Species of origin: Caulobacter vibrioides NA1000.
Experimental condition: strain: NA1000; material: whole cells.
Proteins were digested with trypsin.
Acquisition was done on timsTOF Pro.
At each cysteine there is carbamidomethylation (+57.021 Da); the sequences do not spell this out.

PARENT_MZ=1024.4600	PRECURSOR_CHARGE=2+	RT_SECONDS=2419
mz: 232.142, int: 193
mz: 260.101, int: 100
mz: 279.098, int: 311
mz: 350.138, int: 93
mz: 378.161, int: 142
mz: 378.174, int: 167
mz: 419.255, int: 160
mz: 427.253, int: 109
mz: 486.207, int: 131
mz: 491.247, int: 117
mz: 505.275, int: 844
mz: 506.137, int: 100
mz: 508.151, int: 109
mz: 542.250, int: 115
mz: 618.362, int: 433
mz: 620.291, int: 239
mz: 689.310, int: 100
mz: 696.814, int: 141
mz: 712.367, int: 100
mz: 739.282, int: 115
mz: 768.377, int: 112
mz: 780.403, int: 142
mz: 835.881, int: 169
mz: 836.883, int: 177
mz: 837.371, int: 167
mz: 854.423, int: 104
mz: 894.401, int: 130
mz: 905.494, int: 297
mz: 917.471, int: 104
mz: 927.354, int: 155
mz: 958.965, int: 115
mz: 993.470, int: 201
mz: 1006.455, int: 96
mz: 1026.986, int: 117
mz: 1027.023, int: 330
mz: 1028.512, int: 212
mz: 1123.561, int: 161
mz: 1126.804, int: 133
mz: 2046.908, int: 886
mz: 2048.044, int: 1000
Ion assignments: 232.142 = y2 | 279.098 = b2 | 378.161 = b3 | 491.247 = b4 | 505.275 = y5 | 618.362 = y6 | 620.291 = b5 | 835.881 = y14(2+) | 905.494 = y8 | 927.354 = b7
Proposed peptide: DYVLECM[Oxidation]DTTWISSVGR, probability 99%
Chemical formula: C87H134N22O31S2; Monoisotopic mass: 2046.9027 Da; Precursor mass error: +1.4 ppm; Backbone bonds with an ion: 9 of 16; Source protein: GDP-perosamine synthase (per, Q9A9H3); Organism: Caulobacter vibrioides